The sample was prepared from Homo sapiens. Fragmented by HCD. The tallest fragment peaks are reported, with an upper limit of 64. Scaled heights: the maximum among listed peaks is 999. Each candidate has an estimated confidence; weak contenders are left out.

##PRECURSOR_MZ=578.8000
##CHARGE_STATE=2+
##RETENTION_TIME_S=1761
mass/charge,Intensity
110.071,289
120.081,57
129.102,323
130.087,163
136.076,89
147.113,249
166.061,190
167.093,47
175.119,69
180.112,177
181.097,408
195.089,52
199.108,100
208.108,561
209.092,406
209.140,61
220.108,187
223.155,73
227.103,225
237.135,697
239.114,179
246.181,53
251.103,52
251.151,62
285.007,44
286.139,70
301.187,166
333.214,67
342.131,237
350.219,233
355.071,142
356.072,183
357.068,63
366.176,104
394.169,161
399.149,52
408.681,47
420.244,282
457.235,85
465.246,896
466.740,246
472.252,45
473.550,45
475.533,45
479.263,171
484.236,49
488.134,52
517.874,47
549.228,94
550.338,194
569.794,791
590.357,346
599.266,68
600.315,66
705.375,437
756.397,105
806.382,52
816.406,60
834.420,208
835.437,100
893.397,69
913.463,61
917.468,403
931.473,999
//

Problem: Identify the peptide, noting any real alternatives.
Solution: QPPEDGISSVK
How sure: high, 99%

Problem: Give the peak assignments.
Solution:
147.113 y1 +K
246.181 y2 +V
333.214 y3 +S
420.244 y4 +S
590.357 y6 +GI
705.375 y7 +D
834.420 y8 +E
931.473 y9 +P
129.102 y1-18
130.087 y1-17
816.406 y8-18
913.463 y9-18
457.235 y9-18^2+
208.108 b2-18
209.092 b2-17
549.228 b5-18
893.397 b9-18
569.794 prec-18^2+
199.108 internal PE-28
227.103 internal PE
286.139 internal DGI
342.131 internal PED
399.149 internal PEDG
599.266 internal PEDGIS

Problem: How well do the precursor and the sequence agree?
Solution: m/z (calc) = 578.7959; error = +7.2 ppm.

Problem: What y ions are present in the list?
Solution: y1, y2, y3, y4, y6, y7, y8 and y9.

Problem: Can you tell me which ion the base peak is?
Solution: m/z 931.473 is assigned as y9, that is, the last 9 residues (PEDGISSVK), charge 1+.